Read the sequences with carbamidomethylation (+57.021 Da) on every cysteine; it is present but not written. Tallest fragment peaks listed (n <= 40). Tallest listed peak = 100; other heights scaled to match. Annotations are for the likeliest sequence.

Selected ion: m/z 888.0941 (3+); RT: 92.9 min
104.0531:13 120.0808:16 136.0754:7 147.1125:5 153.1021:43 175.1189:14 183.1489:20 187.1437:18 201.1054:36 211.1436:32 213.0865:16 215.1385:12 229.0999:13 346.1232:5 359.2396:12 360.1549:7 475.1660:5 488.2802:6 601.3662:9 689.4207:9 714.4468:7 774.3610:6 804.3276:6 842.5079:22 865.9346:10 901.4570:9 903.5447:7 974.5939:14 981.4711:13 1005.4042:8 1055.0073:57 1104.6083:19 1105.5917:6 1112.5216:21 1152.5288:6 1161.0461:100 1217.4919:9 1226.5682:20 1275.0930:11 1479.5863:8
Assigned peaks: 175.12 [y1] | 359.24 [y3] | 488.28 [y4] | 601.37 [y5] | 714.45 [y6] | 842.51 [y7] | 1104.61 [y9] | 865.93 [y14^2] | 901.46 [y15^2] | 981.47 [y16^2] | 1055.01 [y17^2] | 1112.52 [y18^2] | 1161.05 [y19^2] | 774.36 [y19^3] | 1226.57 [y20^2] | 1275.09 [y21^2] | 211.14 [b2] | 1152.53 [b19^2] | 183.15 [a2] | 201.11 [internal PM-CO] | 213.09 [internal PD] | 229.10 [internal PM] | 360.15 [internal PDF] | 104.05 [imm(M)] | 120.08 [imm(F)]
Best match: IPMPDFCAPREEDFDQLLEALR
Conf.: 99%
Modifications: only the fixed ones; Calculated mass: 2661.2567 Da; Mass error: +1.4 ppm; Intensity explained: 75%; Protein's organism: Homo sapiens; Neutral mass: 2661.260 Da; Order taken from the database: P9-D13, F14-D15, A20-L21

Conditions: The specimen is from Homo sapiens. Sample details: strain: SW480; material: colon carcinoma cells; treatment: KP1537; extract: cytoplasmic fraction; method: shotgun LC-MS/MS, Q Exactive. The proteins underwent trypsin digestion. How were the ions fragmented? By HCD.